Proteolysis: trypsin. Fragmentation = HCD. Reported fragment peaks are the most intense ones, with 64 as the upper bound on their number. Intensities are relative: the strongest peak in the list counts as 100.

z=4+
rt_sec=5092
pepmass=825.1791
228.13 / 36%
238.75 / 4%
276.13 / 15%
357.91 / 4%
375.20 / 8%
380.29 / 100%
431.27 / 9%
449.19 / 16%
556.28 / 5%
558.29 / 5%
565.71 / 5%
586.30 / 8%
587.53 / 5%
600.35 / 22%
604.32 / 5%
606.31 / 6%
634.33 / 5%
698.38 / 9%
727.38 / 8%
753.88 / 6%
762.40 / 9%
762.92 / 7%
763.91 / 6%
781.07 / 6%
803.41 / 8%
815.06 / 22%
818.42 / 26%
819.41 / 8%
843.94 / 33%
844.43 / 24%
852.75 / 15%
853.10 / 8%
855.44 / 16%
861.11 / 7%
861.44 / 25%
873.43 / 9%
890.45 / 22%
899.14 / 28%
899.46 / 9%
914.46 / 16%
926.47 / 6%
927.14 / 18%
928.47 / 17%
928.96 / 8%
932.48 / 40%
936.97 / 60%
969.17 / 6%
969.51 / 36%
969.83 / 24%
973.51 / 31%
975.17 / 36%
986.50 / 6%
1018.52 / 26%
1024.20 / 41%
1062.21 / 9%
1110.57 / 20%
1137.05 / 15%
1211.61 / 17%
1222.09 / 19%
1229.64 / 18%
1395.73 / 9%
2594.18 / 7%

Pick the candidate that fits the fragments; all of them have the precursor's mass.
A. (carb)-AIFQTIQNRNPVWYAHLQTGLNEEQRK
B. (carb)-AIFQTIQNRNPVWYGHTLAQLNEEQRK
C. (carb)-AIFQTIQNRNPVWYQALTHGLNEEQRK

C.

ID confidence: 0.99
Fragment assignments:
b2	228.13
int(FQ)	276.13
b3	375.20
y3	431.27
b5-H2O	586.30
b5	604.32
y10 2+	606.31
y12 2+	698.38
y13-NH3 2+	753.88
y13 2+	762.40
y6	803.41
y20 3+	818.42
y14 2+	843.94
y21 3+	861.11
y7-NH3	899.46
y15-NH3 2+	928.47
y23 3+	932.48
y15 2+	936.97
y8	973.51
y24 3+	975.17
y16 2+	986.50
y25 3+	1024.20
y9	1110.57
y10	1211.61
b10	1229.64
y12	1395.73